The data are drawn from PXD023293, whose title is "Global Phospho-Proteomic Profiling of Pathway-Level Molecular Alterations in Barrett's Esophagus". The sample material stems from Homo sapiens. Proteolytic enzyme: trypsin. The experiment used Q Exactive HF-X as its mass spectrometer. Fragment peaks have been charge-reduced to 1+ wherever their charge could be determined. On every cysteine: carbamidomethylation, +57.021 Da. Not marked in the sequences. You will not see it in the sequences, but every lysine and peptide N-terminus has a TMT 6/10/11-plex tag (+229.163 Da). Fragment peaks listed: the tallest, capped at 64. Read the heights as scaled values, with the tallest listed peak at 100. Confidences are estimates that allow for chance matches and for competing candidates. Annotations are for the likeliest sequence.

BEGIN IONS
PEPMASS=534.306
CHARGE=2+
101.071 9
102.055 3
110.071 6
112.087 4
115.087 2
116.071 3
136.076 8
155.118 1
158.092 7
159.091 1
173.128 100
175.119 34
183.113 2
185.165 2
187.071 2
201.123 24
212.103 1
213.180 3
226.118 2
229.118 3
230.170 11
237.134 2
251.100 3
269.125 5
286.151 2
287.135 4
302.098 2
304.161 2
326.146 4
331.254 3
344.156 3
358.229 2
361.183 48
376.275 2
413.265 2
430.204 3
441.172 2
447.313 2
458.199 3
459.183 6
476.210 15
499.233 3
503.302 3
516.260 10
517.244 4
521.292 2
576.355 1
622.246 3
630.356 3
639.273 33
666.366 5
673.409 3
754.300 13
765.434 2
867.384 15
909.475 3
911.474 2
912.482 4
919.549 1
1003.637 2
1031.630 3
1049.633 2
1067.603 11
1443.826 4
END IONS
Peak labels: 101.071 is immonium Q | 112.087 is immonium R-NH3 | 136.076 is immonium Y | 158.092 is y1-NH3 | 175.119 is y1 | 230.170 is cleaved tag | 286.151 is y2-NH3 | 503.302 is b3 | 666.366 is b4 | 765.434 is b5 | 1067.603 is precursor
Peptide call: SVSYVQR
Conf.: fairly confident, 90%
Chemical formula: C44[13C]4H79N12[15N]O14
Theoretical neutral mass: 1066.5974 Da
Matched intensity: 20%
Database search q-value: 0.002
Species: Homo sapiens
Residues the ladder does not order: S1-S3